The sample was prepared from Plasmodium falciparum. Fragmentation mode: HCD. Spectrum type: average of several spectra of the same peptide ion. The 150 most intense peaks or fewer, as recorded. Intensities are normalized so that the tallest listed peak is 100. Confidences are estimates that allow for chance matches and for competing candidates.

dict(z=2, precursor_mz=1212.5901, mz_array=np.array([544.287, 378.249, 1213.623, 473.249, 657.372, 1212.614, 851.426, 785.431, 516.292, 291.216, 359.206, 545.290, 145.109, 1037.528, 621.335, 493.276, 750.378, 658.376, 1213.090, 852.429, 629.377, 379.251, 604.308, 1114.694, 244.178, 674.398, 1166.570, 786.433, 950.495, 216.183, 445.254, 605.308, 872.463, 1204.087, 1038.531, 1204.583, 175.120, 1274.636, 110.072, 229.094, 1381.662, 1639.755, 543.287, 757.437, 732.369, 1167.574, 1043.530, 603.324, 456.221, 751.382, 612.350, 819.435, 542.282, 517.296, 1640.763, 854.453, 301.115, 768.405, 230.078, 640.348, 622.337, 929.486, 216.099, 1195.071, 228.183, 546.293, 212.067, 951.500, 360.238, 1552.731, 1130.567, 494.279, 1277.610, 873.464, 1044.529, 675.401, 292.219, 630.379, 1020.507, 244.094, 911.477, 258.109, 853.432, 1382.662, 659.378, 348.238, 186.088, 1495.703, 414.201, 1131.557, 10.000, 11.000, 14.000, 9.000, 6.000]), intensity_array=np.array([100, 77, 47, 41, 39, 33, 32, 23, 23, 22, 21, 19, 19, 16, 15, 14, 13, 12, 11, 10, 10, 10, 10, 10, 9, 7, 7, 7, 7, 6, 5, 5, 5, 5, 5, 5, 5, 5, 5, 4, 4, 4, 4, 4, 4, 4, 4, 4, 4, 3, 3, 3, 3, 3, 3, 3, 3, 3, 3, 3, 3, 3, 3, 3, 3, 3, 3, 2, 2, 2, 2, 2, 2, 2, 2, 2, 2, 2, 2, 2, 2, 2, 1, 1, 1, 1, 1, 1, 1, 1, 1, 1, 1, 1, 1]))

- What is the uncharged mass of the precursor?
  (m/z − 1.00728) × 2 = 2423.166 Da.

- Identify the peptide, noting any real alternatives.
  (+144.10)-VDNALQSGNSQESVTEQDSK(+144.10)
How sure: high

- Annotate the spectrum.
  145.109 cleaved tag, 186.088 internal NA, 216.099 internal QS, 216.183 a1, 230.078 internal DN, 244.094 internal QD, 244.178 b1, 258.109 internal QE, 291.216 y1, 292.219 y1 M+1, 301.115 internal DNA, 359.206 b2, 360.238 y2-H2O, 378.249 y2, 379.251 y2 M+1, 414.201 internal DNAL, 445.254 a3, 456.221 b3-NH3, 473.249 b3, 493.276 y3, 494.279 y3 M+1, 516.292 a4, 517.296 a4 M+1, 544.287 b4, 545.290 b4 M+1, 546.293 b4 M+2, 603.324 y4-H2O, 604.308 y4-NH3, 605.308 y4-NH3 M+1, 621.335 y4, 622.337 y4 M+1, 629.377 a5, 630.379 a5 M+1, 640.348 b5-NH3, 657.372 b5, 658.376 b5 M+1, 659.378 b5 M+2, 732.369 y5-H2O, 750.378 y5, 751.382 y5 M+1, 757.437 a6, 768.405 b6-NH3, 785.431 b6, 786.433 b6 M+1, 851.426 y6, 852.429 y6 M+1, 853.432 y6 M+2, 854.453 b7-H2O, 872.463 b7, 873.464 b7 M+1, 911.477 b8-H2O, 929.486 b8, 950.495 y7, 951.500 y7 M+1, 1020.507 y8-NH3, 1037.528 y8, 1038.531 y8 M+1, 1043.530 b9, 1044.529 b9 M+1, 1130.567 b10, 1131.557 b10 M+1, 1166.570 y9, 1167.574 y9 M+1, 1204.087 prec-NH3²⁺, 1204.583 prec-NH3²⁺ M+1, 1277.610 y10-NH3, 1381.662 y11, 1382.662 y11 M+1, 1495.703 y12, 1552.731 y13, 1639.755 y14, 1640.763 y14 M+1

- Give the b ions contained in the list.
  b1, b2, b3, b4, b5, b6, b7, b8, b9 and b10.